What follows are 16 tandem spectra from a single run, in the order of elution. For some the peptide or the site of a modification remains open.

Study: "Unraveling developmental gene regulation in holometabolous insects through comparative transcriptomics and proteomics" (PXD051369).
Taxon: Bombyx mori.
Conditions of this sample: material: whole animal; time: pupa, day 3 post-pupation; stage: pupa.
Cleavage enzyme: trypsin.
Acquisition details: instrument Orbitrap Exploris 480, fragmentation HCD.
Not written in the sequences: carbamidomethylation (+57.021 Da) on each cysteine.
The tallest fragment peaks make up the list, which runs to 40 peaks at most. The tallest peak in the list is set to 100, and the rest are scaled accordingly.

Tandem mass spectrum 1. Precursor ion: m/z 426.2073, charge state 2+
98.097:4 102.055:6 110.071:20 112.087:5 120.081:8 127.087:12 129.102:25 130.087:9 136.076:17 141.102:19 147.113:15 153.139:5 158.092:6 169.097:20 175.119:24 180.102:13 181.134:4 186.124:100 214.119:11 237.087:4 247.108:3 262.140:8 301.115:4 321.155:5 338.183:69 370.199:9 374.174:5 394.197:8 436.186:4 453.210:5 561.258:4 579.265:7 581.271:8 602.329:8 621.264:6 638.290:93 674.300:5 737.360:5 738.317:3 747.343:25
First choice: NVGQDYR
Estimated confidence: 0.90
Precursor error: +7.9 ppm
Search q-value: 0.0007
Observed mass: 850.400 Da
Peak identities: immonium R-NH3 = 112.09 | immonium Y = 136.08 | y1-NH3 = 158.09 | y1 = 175.12 | a2 = 186.12 | b2 = 214.12 | int GQD = 301.12 | y2-NH3 = 321.16 | y2 = 338.18 | y3-NH3 = 436.19 | y3 = 453.21 | y4 = 581.27 | y5-NH3 = 621.26 | y5 = 638.29 | y6 = 737.36

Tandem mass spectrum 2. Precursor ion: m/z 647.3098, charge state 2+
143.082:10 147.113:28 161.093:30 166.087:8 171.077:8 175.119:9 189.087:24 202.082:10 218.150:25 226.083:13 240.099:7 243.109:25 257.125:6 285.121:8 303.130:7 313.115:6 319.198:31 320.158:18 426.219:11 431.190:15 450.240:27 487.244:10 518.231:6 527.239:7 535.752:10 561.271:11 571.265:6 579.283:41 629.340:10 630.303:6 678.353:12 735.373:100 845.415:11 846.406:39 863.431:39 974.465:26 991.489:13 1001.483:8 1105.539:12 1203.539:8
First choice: TSNQQGVEMTAK
Estimated confidence: 0.99
Precursor error: +1.5 ppm
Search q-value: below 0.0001
Observed mass: 1292.605 Da
Peak identities: y1 = 147.11 | a2 = 161.09 | b2-H2O = 171.08 | b2 = 189.09 | int SN = 202.08 | y2 = 218.15 | int NQ = 243.11 | int QQ = 257.13 | b3-H2O = 285.12 | b3 = 303.13 | y3 = 319.20 | b4 = 431.19 | y4 = 450.24 | y9-H2O^2+ = 487.24 | y5-H2O = 561.27 | y5 = 579.28 | y6 = 678.35 | y7 = 735.37 | y8-H2O = 845.42 | y8-NH3 = 846.41 | y8 = 863.43 | y9-NH3 = 974.47 | y9 = 991.49 | y10 = 1105.54

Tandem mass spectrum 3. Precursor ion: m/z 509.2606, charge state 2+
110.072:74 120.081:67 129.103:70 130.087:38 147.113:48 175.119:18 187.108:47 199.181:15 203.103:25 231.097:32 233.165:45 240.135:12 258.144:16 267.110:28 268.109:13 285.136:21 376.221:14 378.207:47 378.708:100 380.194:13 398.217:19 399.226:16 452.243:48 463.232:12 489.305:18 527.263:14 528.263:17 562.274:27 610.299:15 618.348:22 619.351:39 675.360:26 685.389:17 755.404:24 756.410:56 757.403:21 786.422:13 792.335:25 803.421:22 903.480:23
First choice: DVQISYHR
Estimated confidence: 0.99
Precursor error: +2.7 ppm
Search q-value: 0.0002
Observed mass: 1016.507 Da
Peak identities: immonium H = 110.07 | y1 = 175.12 | a2 = 187.11 | y4 = 562.27 | y5 = 675.36 | y6 = 803.42

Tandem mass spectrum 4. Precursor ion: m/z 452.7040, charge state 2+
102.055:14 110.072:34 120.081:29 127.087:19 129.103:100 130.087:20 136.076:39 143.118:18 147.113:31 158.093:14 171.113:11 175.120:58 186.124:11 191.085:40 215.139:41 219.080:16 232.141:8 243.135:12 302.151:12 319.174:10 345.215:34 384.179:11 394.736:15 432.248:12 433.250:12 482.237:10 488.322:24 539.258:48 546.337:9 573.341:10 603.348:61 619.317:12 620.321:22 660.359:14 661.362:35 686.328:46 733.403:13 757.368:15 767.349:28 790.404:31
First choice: M[Oxidation]AFGYSGR
Estimated confidence: 0.99
Precursor error: +2.8 ppm
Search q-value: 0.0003
Observed mass: 903.393 Da
Peak identities: immonium F = 120.08 | immonium Y = 136.08 | y1-NH3 = 158.09 | y1 = 175.12 | a2 = 191.09 | b2 = 219.08 | y2 = 232.14 | b3-CH4SO = 302.15 | y3 = 319.17 | y4 = 482.24 | y5 = 539.26 | y6 = 686.33 | y7 = 757.37

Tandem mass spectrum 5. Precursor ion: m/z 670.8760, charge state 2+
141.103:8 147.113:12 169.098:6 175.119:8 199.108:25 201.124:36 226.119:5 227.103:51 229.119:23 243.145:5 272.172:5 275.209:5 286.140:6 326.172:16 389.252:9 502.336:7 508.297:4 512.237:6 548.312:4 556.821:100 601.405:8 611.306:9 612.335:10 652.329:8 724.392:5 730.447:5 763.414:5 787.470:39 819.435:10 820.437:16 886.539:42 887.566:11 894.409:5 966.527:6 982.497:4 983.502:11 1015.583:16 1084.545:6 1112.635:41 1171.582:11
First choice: VEPEVGEVINKK
Estimated confidence: 0.99
Precursor error: +2.0 ppm
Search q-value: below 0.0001
Observed mass: 1339.737 Da
Peak identities: y1 = 147.11 | int EP-CO = 199.11 | a2 = 201.12 | int EP = 227.10 | b2 = 229.12 | int NK = 243.15 | y2 = 275.21 | int EVG = 286.14 | b3 = 326.17 | y3 = 389.25 | y4 = 502.34 | y9^2+ = 508.30 | int PEVGE = 512.24 | y10-NH3^2+ = 548.31 | y10^2+ = 556.82 | y5 = 601.41 | b6 = 611.31 | y11-H2O^2+ = 612.34 | y6 = 730.45 | y7 = 787.47 | y8 = 886.54 | y9 = 1015.58 | y10 = 1112.64

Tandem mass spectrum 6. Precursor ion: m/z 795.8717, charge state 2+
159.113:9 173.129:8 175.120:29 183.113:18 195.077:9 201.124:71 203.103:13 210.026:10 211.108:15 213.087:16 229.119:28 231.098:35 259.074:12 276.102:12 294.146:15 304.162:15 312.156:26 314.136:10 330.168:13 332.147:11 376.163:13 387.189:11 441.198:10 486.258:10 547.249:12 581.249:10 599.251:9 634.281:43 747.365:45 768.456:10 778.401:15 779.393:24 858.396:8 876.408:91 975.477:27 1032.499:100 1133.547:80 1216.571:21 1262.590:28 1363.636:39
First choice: QM[Oxidation]VPADGGEVSEDIK
Estimated confidence: 0.60
Observed mass: 1589.729 Da
Peak identities: b2-NH3 = 259.07 | b2 = 276.10 | y4-H2O = 486.26 | y12 = 1216.57

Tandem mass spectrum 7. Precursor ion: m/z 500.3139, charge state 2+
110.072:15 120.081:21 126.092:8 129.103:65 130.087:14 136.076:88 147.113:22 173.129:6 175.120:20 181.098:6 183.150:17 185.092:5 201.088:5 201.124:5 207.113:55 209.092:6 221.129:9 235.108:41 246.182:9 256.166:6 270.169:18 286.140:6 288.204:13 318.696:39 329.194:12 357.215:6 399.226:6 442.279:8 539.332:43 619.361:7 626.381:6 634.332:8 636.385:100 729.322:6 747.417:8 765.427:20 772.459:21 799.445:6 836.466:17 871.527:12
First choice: KVGDILQVK
Estimated confidence: 0.90
Precursor error: +0.8 ppm
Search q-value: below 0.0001
Observed mass: 998.613 Da
Peak identities: y1-H2O = 129.10 | y1-NH3 = 130.09 | y1 = 147.11 | y2 = 246.18 | y3-NH3 = 357.22 | y7 = 772.46 | y8 = 871.53
Probable second peptide in the scan: YAEPPLGPR, charge 2, m/z 500.27; its peaks: y1 = 175.12 | b2 = 235.11 | y3 = 329.19 | y4 = 442.28 | y5 = 539.33 | y6 = 636.39 | y7 = 765.43 | y8 = 836.47

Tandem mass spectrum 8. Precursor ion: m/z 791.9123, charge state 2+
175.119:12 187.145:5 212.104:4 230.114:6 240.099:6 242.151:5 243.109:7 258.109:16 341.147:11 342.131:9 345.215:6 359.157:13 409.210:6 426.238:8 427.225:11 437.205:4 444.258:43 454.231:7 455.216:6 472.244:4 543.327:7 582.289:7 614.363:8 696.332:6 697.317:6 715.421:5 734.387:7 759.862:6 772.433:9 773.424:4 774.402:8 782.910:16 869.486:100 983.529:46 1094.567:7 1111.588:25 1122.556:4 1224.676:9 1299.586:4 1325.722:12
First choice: QETLQNPGTAVPTAR
Estimated confidence: 0.99
Precursor error: -0.7 ppm
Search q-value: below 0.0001
Observed mass: 1581.810 Da
Peak identities: y1 = 175.12 | int NP = 212.10 | a2 = 230.11 | b2-H2O = 240.10 | int LQ = 242.15 | int QN = 243.11 | b2 = 258.11 | b3-H2O = 341.15 | b3-NH3 = 342.13 | b3 = 359.16 | int PGTAV = 426.24 | y4 = 444.26 | b4-H2O = 454.23 | b4-NH3 = 455.22 | b4 = 472.24 | y5 = 543.33 | b5-H2O = 582.29 | y6 = 614.36 | b6-H2O = 696.33 | b6-NH3 = 697.32 | y8 = 772.43 | precursor-H2O^2+ = 782.91 | y9 = 869.49 | y10 = 983.53 | y11-NH3 = 1094.57 | y11 = 1111.59 | b11-NH3 = 1122.56 | y12 = 1224.68 | y13 = 1325.72

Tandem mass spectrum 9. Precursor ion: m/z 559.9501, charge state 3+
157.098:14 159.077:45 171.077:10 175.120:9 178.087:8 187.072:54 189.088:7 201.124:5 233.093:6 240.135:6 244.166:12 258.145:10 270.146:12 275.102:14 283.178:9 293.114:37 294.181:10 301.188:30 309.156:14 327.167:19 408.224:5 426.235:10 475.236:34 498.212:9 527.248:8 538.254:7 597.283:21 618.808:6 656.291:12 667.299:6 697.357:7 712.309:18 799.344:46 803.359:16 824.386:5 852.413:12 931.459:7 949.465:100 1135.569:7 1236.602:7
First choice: GEVGVTSVPGKEDEFK
Estimated confidence: 0.99
Precursor error: +1.6 ppm
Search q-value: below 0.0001
Observed mass: 1676.828 Da
Peak identities: int VG = 157.10 | a2 = 159.08 | int TS-H2O = 171.08 | b2 = 187.07 | int TS = 189.09 | int VT = 201.12 | a3 = 258.15 | int PGK = 283.18 | y2 = 294.18 | y8^2+ = 475.24 | int PGKED = 527.25 | y4 = 538.25 | y11^2+ = 618.81 | int PGKEDE = 656.29 | y5 = 667.30 | y7 = 852.41 | y8-H2O = 931.46 | y8 = 949.47 | y10 = 1135.57 | y11 = 1236.60

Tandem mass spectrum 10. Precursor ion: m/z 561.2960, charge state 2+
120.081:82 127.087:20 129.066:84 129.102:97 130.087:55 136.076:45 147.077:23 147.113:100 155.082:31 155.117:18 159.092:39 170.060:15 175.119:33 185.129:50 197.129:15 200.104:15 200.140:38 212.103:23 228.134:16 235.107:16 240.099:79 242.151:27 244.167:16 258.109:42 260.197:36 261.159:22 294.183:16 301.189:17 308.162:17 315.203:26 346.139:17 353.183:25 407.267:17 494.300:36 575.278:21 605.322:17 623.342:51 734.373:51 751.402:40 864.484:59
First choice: EQLQESFLK
Estimated confidence: 0.99
Precursor error: +0.9 ppm
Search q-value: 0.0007
Observed mass: 1120.577 Da
Peak identities: immonium F = 120.08 | y1-H2O = 129.10 | y1-NH3 = 130.09 | y1 = 147.11 | int SF = 235.11 | b2-H2O = 240.10 | int QL = 242.15 | b2 = 258.11 | y2 = 260.20 | int FL = 261.16 | b3-H2O = 353.18 | y3 = 407.27 | y4 = 494.30 | y5 = 623.34 | y6-NH3 = 734.37 | y6 = 751.40 | y7 = 864.48

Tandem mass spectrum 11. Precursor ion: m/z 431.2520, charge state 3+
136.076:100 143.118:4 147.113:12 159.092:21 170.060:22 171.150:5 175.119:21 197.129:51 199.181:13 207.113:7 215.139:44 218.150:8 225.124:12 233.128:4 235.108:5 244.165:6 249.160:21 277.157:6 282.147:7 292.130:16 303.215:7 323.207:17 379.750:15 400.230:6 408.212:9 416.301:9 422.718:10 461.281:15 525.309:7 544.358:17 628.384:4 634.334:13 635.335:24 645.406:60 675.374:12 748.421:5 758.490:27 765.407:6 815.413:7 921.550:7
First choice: EIGAYLTQLKR
Estimated confidence: 0.99
Precursor error: +3.5 ppm
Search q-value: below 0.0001
Observed mass: 1290.734 Da
Peak identities: immonium Y = 136.08 | y1 = 175.12 | int AY-CO = 207.11 | a2 = 215.14 | b2-H2O = 225.12 | int AY = 235.11 | int YL-CO = 249.16 | int YL = 277.16 | b3-H2O = 282.15 | int GAY = 292.13 | y2 = 303.22 | y5^2+ = 323.21 | y6^2+ = 379.75 | y3 = 416.30 | y7^2+ = 461.28 | y9^2+ = 525.31 | y4 = 544.36 | y5-NH3 = 628.38 | y5 = 645.41 | y6 = 758.49 | y7 = 921.55

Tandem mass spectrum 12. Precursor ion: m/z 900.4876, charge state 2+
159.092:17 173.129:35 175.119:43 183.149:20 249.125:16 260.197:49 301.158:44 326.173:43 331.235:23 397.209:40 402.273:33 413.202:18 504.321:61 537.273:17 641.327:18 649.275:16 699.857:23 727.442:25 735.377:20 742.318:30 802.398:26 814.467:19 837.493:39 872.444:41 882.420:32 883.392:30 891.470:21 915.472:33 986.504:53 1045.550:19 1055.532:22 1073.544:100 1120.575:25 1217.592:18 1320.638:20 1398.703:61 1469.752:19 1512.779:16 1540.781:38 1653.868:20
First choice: CRLEGSVLASPLDAALK
Estimated confidence: 0.99
Precursor error: -0.3 ppm
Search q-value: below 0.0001
Observed mass: 1798.961 Da
Peak identities: y2 = 260.20 | int PLD = 326.17 | y3 = 331.24 | int PLDA = 397.21 | y4 = 402.27 | b3-NH3 = 413.20 | b10^2+ = 537.27 | b13^2+ = 699.86 | y7 = 727.44 | b14^2+ = 735.38 | b7 = 802.40 | y8 = 814.47 | b8 = 915.47 | b9 = 986.50 | a10 = 1045.55 | b10-H2O = 1055.53 | b10 = 1073.54 | b13 = 1398.70 | b14 = 1469.75 | a15 = 1512.78 | b15 = 1540.78 | b16 = 1653.87

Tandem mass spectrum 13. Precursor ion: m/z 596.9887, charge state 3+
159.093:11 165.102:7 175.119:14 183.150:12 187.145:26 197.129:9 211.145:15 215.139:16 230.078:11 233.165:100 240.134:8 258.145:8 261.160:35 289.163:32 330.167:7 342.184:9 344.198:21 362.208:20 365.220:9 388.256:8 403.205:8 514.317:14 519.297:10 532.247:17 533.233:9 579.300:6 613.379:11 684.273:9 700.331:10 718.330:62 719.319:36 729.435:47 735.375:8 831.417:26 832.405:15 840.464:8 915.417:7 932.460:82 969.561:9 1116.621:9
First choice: EKDLTMLTQPLMLQK
Estimated confidence: 0.90
Precursor error: -4.6 ppm
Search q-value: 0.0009
Observed mass: 1787.944 Da
Peak identities: b2-H2O = 240.13 | b2 = 258.15 | int DLT = 330.17 | int PLM = 342.18 | y6^2+ = 365.22 | y3 = 388.26 | y4 = 519.30 | b10^2+ = 579.30 | b6-H2O = 700.33 | y6 = 729.44 | y7-NH3 = 840.46
Probable second peptide in the scan: FITLWENNR, charge 2, m/z 596.81; its peaks: y1 = 175.12 | b2 = 261.16 | y2 = 289.16 | b3 = 362.21 | y3 = 403.21 | y4 = 532.25 | y5 = 718.33 | y6 = 831.42 | y7 = 932.46

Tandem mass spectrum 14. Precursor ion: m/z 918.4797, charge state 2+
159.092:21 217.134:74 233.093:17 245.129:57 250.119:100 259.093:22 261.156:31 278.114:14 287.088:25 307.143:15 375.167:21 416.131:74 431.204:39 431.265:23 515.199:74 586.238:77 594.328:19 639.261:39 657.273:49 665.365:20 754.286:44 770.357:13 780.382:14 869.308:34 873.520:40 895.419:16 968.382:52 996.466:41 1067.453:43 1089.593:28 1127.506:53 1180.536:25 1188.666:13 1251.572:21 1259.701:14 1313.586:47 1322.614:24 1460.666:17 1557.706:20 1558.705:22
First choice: QTFAEAVSEPGLAFVAAK
Estimated confidence: 0.60
Observed mass: 1834.945 Da
Peak identities: y9 = 873.52 | y11 = 1089.59 | y12 = 1188.67 | y13 = 1259.70

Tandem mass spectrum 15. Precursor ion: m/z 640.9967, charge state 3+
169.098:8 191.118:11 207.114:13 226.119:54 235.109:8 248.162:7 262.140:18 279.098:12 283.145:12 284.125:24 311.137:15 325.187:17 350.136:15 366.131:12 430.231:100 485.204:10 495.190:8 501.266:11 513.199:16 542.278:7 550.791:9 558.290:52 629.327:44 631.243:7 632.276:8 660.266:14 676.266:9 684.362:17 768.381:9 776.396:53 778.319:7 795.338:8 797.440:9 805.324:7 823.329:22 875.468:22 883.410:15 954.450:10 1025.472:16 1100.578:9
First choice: IEQELAIVAADYDEITK
Estimated confidence: 0.90
Precursor error: -2.3 ppm
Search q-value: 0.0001
Observed mass: 1919.968 Da
Peak identities: y2 = 248.16 | b6 = 684.36 | y6 = 768.38 | b7 = 797.44 | y7 = 883.41 | y8 = 954.45 | y9 = 1025.47

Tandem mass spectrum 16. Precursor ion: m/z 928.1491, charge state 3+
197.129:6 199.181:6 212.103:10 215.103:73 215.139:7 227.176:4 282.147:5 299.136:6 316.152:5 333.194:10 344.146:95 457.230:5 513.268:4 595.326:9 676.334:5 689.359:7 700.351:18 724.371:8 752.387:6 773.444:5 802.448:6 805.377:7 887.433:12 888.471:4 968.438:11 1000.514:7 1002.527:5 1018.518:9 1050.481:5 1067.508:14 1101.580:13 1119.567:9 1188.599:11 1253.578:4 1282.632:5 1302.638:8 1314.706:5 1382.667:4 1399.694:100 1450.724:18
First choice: LITGIAGGAFCVTAPAYTSEIAQDSIR
Estimated confidence: 0.90
Precursor error: +8.9 ppm
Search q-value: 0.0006
Observed mass: 2781.425 Da
Peak identities: a2 = 199.18 | b2 = 227.18 | y6 = 689.36 | y7 = 802.45 | y9-H2O = 1000.51 | y9 = 1018.52 | y10 = 1119.57 | y11 = 1282.63 | y13 = 1450.72